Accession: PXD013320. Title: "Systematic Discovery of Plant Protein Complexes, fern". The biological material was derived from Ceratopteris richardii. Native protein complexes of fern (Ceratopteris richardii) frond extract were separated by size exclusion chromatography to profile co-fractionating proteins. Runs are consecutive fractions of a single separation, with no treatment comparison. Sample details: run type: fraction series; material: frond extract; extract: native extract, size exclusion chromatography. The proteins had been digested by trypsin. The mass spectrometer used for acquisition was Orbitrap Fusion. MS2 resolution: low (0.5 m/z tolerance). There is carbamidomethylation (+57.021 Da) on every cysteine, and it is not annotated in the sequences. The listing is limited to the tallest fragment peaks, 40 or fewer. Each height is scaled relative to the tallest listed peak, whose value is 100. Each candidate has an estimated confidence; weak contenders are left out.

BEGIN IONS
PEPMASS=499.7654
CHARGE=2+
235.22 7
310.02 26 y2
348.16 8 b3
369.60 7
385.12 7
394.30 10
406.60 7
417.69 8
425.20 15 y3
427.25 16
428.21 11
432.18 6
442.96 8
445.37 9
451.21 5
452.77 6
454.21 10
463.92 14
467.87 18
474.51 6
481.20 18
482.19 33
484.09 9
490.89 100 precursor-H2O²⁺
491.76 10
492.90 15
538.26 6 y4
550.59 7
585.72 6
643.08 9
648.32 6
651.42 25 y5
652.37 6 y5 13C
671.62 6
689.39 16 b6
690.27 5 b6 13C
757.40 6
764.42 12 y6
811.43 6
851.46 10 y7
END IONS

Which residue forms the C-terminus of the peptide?
K, lysine.

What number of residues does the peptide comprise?
8 residues in total.

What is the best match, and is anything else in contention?
M[Oxidation]SILLDYK - 99%